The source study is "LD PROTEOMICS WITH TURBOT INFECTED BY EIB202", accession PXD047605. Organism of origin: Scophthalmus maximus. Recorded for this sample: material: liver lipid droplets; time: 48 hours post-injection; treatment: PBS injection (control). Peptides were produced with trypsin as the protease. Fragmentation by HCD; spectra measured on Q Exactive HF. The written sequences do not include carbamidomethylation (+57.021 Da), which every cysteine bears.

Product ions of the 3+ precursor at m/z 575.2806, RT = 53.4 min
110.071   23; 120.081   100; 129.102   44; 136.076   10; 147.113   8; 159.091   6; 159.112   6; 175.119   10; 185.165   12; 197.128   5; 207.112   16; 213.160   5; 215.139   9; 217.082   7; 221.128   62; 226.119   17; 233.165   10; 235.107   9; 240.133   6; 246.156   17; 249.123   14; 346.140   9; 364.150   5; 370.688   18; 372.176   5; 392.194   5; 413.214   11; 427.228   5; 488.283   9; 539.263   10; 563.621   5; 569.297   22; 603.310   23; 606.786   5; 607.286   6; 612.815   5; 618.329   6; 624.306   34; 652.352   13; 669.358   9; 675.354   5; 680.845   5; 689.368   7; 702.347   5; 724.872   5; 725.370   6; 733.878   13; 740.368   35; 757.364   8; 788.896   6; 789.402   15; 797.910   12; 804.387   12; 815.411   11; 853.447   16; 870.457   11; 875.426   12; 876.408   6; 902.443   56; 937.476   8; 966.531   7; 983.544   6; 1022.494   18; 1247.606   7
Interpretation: FSELPQFADYLHEK
Est. probability: 99%
Runners-up: none found
PTMs: none
Monoisotopic mass: 1722.8253 Da
Precursor error: -3.1 ppm
Precursor neutral mass: 1722.820 Da
Residues the ladder does not order: F1-S2, P5-Q6, Y10-L11, H12-E13
Interpreted peaks: 147.113 y1; 413.214 y3; 207.112 y3++; 689.368 y5; 804.387 y6; 875.426 y7; 1022.494 y8; 1247.606 y10; 624.306 y10++; 680.845 y11++; 235.107 b2; 364.150 b3; 702.347 b6; 129.102 y1-H2O; 346.140 b3-H2O; 902.443 b8-H2O; 110.071 imm. H; 120.081 imm. F; 136.076 imm. Y
Looks chimeric with: KQELEEILHDLEAR/3 at m/z 574.97, with 175.119 y1; 246.156 y2; 488.283 y4; 603.310 y5; 740.368 y6; 853.447 y7; 870.457 b7; 966.531 y8; 983.544 b8